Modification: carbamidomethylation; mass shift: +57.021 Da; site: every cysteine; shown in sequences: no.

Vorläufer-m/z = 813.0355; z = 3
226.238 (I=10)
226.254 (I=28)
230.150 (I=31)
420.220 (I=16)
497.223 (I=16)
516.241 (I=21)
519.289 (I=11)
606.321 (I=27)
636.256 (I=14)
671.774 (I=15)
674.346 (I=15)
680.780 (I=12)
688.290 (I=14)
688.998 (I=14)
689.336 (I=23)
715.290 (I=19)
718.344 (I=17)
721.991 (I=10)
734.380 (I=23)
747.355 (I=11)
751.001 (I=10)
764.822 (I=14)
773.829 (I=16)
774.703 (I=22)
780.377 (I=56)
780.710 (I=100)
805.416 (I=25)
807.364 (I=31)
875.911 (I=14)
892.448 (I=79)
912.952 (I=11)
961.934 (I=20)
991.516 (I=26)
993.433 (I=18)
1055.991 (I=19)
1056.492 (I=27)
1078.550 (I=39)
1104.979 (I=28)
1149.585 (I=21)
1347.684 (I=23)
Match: TKGNNGDVHS[Phospho]PTASVSAQSVSSAR (very likely)
Mods: phosphorylation on S10; Error: -7.5 ppm; Matched intensity: 67%; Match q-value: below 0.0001; Neutral mass: 2436.085 Da; Order not fixed by the main ion series: T1-K2, G3-N5, G6-D7, V8-S10, P11-T12, S21-R24
Assigned peaks: 420.220: y4; 519.289: y5 +V; 606.321: y6 +S; 734.380: y7 +Q; 805.416: y8 +A; 892.448: y9 +S; 991.516: y10 +V; 1078.550: y11 +S; 1149.585: y12 +A; 1347.684: y14 +PT; 674.346: y14^2+; 875.911: y17^2+ +VHS[Phospho]; 961.934: y19^2+ +GD; 230.150: b2 +TK; 912.952: y19-H3PO4^2+; 636.256: b12-NH3^2+; 671.774: b13-NH3^2+; 715.290: b14-NH3^2+; 764.822: b15-NH3^2+; 780.377: p-H3PO4^3+; 807.364: p-NH3^3+; 780.710: p-H3PO4^3+ M+1

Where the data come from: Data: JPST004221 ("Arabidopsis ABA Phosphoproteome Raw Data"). Taxonomy: Arabidopsis thaliana. The sample: strain: Col-0; genotype: wild type; material: root; treatment: abscisic acid (ABA); dose: 50 µM; time: 0 min; extract: phosphopeptide enrichment (HAMMOC). Proteolysis was carried out with trypsin. The peptide ions were fragmented by HCD; the mass spectrometer was Q Exactive.